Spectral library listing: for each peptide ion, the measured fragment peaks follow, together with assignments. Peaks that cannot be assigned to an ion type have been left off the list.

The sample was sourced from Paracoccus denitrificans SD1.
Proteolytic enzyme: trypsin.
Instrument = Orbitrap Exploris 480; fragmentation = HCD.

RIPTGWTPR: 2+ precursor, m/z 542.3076
86.097 (100) Imm-L/I
533.794 (48) parent-17^2+
175.119 (36) y1
814.416 (25) y7
255.145 (24) y2-17
157.108 (20) y1-18
927.502 (20) y8
159.092 (15) Imm-W
112.087 (13) Imm-R-17
812.440 (12) b7
How sure: confident, 99%

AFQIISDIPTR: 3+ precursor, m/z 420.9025
373.219 (100) y3
120.081 (64) Imm-F
347.171 (41) b3
187.113 (34) y3^2+
175.119 (24) y1
460.255 (23) b4
101.071 (21) Imm-Q
191.118 (17) a2
486.303 (14) y4
688.361 (13) y6
219.113 (10) b2
276.167 (9) y2
356.193 (9) y3-17
601.330 (6) y5
276.134 (5) int(FQ)
432.260 (5) a4
201.124 (5) int(IS)
214.154 (5) int(QI-28)
242.150 (5) int(QI)
203.066 (5) int(SD)
573.343 (5) b5
801.444 (3) y7
How sure: confident, 99%